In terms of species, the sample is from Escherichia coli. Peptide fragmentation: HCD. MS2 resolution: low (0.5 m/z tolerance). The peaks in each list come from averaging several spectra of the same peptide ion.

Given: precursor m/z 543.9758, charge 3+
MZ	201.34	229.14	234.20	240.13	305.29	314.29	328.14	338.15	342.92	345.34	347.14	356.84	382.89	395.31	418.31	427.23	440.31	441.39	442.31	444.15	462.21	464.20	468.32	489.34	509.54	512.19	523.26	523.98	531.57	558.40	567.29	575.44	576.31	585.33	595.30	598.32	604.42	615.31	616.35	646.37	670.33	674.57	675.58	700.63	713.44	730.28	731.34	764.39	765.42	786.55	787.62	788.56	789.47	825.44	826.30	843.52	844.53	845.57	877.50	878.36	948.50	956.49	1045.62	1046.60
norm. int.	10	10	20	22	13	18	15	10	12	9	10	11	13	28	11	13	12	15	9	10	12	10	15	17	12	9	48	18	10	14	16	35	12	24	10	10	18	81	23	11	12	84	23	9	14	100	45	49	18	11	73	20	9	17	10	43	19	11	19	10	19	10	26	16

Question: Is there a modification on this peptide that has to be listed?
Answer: Affirmative: a heavy SILAC label on L5.

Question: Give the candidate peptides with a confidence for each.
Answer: KPMVL(+6)VILDGYGYR
Probability correct: 99%
Other possibilities: none

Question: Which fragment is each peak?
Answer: 338.15: y2 or b6++ | 395.31: y3 | 558.40: y4 | 575.44: b5 | 576.31: b5 isotope | 598.32: y5-NH3 | 615.31: y5 | 616.35: y5 isotope | 674.57: b6 | 675.58: b6 isotope | 730.28: y6 | 731.34: y6 isotope | 787.62: b7 | 788.56: b7 isotope | 843.52: y7 | 844.53: y7 isotope | 956.49: y8

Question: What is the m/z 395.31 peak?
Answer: Peak at m/z 395.31, assigned y3: the last 3 residues (GYR), charge 1+.

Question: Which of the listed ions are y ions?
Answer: y3, y4, y5, y6, y7 and y8.

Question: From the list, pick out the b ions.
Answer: b5, b6 and b7.

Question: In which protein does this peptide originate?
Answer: 2,3-bisphosphoglycerate-independent phosphoglycerate mutase (gpmI, P37689), residues 6 to 19.